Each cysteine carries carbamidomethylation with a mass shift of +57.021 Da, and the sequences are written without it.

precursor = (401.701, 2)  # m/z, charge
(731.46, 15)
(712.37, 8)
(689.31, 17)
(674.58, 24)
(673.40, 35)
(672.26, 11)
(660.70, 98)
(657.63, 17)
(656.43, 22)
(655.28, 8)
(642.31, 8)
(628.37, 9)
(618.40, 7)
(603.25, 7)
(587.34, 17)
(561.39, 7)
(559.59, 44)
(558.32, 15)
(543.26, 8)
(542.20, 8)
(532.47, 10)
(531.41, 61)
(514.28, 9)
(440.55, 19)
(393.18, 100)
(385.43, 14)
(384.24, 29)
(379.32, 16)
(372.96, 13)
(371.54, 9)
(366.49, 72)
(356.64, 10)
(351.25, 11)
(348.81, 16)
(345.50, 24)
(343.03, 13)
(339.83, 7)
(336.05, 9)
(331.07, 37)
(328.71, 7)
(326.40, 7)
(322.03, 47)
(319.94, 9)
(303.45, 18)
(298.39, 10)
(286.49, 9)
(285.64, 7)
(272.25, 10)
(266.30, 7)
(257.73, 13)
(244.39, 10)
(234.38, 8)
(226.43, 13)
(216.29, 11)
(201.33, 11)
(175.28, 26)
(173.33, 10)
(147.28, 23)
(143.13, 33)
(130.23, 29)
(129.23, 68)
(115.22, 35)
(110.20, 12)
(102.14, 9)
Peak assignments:
| m/z | ion |
|---|---|
| 147.28 | y_1 |
| 244.39 | y_2 |
| 587.34 | y_5 |
| 216.29 | b_2 |
| 331.07 | b_3 |
| 559.59 | b_5 |
| 656.43 | b_6 |
| 129.23 | y_1-H2O |
| 542.20 | b_5-NH3 |
| 393.18 | prec-H2O++ |
ID: QSDDLPK
Estimated confidence: 45%
Precursor neutral mass: 801.387 Da

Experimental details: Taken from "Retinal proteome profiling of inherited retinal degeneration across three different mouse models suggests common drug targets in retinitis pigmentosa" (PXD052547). Source species: Mus musculus. Recorded for this sample: material: retina; genotype: RhoP23H/WT heterozygous; health: retinitis pigmentosa model (autosomal dominant). The proteins were cleaved with trypsin. The peptide ions were fragmented by HCD; the mass spectrometer was Orbitrap Fusion Lumos. Expect fragment mass errors of up to 0.5 m/z.